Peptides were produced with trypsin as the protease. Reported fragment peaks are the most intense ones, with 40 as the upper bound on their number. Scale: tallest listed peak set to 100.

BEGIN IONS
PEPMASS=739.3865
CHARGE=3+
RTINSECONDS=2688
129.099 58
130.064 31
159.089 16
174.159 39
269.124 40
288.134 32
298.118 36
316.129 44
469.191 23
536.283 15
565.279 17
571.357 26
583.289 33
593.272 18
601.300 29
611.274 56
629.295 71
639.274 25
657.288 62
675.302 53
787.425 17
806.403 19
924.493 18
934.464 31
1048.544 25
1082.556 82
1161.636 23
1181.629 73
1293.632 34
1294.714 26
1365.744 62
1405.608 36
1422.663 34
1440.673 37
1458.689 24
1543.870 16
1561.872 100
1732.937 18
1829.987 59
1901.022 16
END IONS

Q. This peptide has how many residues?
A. It has 21 residues.

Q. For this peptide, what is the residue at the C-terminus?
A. The residue is arginine (R).

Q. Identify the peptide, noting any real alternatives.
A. EWAPGNPVAIVGTHTDSPVLR
Estimated probability: 99%
Close rivals: none

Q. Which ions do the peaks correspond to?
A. immonium W (159.089), int PGN (269.124), a2 (288.134), b2-H2O (298.118), b2 (316.129), int PGNPVA (536.283), y5 (571.357), y7 (787.425), y8 (924.493), y10 (1082.556), y11 (1181.629), y12 (1294.714), y13 (1365.744), y15-H2O (1543.870), y15 (1561.872), y17 (1732.937), y18 (1829.987), y19 (1901.022)

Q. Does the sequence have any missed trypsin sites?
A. Zero missed sites.

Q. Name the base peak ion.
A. Ion y15 is the peak at m/z 1561.872: the last 15 residues (PVAIVGTHTDSPVLR), charge 1+.

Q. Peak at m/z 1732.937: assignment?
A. The peak at m/z 1732.937 comes from y17, that is, the last 17 residues (GNPVAIVGTHTDSPVLR), charge 1+.